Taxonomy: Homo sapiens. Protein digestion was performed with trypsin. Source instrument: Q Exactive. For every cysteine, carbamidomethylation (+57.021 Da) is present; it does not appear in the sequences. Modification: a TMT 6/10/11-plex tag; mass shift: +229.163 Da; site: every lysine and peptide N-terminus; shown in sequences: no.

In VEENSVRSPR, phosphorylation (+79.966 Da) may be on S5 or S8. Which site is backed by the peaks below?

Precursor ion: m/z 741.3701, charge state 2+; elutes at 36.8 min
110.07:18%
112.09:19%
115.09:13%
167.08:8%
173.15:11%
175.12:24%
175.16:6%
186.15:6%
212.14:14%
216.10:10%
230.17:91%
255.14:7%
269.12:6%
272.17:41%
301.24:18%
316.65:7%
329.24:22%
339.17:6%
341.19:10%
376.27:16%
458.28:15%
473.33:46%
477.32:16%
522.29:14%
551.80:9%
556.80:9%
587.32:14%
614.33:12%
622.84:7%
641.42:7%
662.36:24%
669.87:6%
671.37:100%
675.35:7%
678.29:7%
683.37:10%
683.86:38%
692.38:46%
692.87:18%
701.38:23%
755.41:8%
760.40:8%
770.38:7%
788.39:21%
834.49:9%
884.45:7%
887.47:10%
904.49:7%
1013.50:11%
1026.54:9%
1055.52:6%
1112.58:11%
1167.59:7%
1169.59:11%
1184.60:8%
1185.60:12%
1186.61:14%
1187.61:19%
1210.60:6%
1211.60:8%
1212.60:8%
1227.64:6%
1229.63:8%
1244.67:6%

Position of the modification: S8. Written out: VEENSVRS(+79.97)PR. With the modification on S8 there is a fit to b7²⁺ at 522.29, b5 at 788.39 and b6 at 887.47; with it on S5 there is not.

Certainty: 99%
Marked peaks: R-NH3 immonium (112.09), y1 (175.12), whole tag (230.17), y2-NH3 (255.14), y2 (272.17), a1 (301.24), b1 (329.24), y3-H3PO4 (341.19), b2 (458.28), b7²⁺ (522.29), b8-H3PO4²⁺ (556.80), b3 (587.32), prec-H3PO4²⁺ (692.38), a5 (760.40), b5-H2O (770.38), b5 (788.39), b6 (887.47), b7-NH3 (1026.54), y9-H3PO4 (1055.52), b8-H3PO4 (1112.58)